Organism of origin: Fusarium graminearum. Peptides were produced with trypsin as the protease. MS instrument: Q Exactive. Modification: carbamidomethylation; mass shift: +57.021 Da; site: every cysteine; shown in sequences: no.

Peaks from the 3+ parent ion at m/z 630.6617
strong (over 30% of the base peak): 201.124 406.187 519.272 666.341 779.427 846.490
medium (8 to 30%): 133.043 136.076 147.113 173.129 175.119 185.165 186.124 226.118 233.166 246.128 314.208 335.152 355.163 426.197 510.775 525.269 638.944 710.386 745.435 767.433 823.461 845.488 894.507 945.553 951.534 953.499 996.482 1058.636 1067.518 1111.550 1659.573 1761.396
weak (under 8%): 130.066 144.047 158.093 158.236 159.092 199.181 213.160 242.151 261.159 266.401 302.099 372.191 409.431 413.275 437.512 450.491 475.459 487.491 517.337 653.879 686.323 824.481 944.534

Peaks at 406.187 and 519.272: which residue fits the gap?
Here the gap is 113.085, a match for leucine or isoleucine (L/I) with its residue mass of 113.084.

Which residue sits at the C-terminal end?
Arginine (R).

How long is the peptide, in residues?
Its length is 17 residues.

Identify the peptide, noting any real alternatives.
GKPQEAVIAGCIFIACR
Confidence: 99%
Also possible: none

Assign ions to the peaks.
133.043 Imm-C(cam), 158.093 y1-NH3, 175.119 y1, 185.165 int(VI-CO), 186.124 b2, 213.160 int(VI), 226.118 int(PQ), 233.166 int(IF-CO), 242.151 int(IAG), 261.159 int(IF), 335.152 y2, 355.163 int(PQE), 406.187 y3, 426.197 int(PQEA), 519.272 y4, 525.269 int(PQEAV), 666.341 y5, 710.386 b7, 779.427 y6, 823.461 b8, 894.507 b9, 951.534 b10, 996.482 y8, 1067.518 y9, 1111.550 b11

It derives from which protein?
Transcription initiation factor IIB (FUG_LOCUS145449, A0A2H3G4R2, Gibberella zeae), residues 160 to 176.

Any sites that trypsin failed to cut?
No, none.

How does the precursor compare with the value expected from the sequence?
-1.0 ppm, based on a calculated m/z of 630.6623.

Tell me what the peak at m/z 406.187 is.
The peak at m/z 406.187 is the ion y3, which here means the last 3 residues (ACR), charge 1+.